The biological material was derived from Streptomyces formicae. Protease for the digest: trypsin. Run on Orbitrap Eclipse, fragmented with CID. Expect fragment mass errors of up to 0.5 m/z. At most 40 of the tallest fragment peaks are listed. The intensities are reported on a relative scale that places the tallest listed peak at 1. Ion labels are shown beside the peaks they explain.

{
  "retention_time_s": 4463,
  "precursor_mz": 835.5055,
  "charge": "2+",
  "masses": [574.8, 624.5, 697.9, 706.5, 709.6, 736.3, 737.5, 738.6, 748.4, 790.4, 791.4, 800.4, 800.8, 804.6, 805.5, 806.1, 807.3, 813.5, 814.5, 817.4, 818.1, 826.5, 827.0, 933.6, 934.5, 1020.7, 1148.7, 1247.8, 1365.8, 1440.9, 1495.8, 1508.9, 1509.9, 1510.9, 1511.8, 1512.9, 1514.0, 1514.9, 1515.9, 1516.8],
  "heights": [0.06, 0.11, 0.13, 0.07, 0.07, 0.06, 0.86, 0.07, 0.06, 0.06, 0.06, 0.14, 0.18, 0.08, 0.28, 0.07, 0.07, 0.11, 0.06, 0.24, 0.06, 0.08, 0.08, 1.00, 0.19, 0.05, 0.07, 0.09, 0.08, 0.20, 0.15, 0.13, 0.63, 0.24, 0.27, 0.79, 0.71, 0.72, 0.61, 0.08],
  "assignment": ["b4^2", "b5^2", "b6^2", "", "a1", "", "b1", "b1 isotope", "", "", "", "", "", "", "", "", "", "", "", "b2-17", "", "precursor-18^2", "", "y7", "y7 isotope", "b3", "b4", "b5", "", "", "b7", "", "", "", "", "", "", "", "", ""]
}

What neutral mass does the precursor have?
Neutral mass = 2 × (m/z − 1.00728) = 1668.996 Da.

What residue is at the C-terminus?
It is arginine (R).

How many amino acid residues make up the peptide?
Number of residues: 8.

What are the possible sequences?
[TMTpro]-K[TMTpro]PWQVFTR (0.99)

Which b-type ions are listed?
b1, b3, b4, b5, b6 and b7.